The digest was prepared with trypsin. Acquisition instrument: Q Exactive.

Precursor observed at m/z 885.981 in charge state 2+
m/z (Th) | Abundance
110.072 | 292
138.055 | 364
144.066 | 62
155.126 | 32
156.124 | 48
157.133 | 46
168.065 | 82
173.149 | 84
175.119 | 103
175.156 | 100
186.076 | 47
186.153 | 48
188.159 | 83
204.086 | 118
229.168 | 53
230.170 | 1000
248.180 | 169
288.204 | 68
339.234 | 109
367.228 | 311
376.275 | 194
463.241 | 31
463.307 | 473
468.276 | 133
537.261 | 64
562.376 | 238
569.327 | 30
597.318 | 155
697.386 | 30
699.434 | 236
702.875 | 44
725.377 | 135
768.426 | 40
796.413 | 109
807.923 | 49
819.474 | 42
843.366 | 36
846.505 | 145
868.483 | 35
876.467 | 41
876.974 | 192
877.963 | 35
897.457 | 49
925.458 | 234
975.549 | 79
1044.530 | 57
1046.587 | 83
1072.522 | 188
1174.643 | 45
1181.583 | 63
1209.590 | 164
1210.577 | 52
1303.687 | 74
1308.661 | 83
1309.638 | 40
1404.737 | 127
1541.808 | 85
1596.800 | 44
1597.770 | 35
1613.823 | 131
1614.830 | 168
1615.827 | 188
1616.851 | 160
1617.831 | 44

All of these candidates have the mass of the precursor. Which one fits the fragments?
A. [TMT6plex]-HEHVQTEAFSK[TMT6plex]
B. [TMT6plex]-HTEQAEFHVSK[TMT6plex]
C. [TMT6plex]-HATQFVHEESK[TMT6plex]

B = [TMT6plex]-HTEQAEFHVSK[TMT6plex].

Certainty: almost certain
Peak identities: immonium H 110.072, whole tag 230.170, a1 339.234, b1 367.228, y1 376.275, b6++ 463.241, y2 463.307, b2 468.276, y3 562.376, a3 569.327, b3 597.318, a4 697.386, y4 699.434, y10++ 702.875, b4 725.377, b5 796.413, y5 846.505, precursor-H2O++ 876.974, a6 897.457, b6 925.458, y6 975.549, a7 1044.530, y7 1046.587, b7 1072.522, y8 1174.643, a8 1181.583, b8 1209.590, y9 1303.687, b9 1308.661, y10 1404.737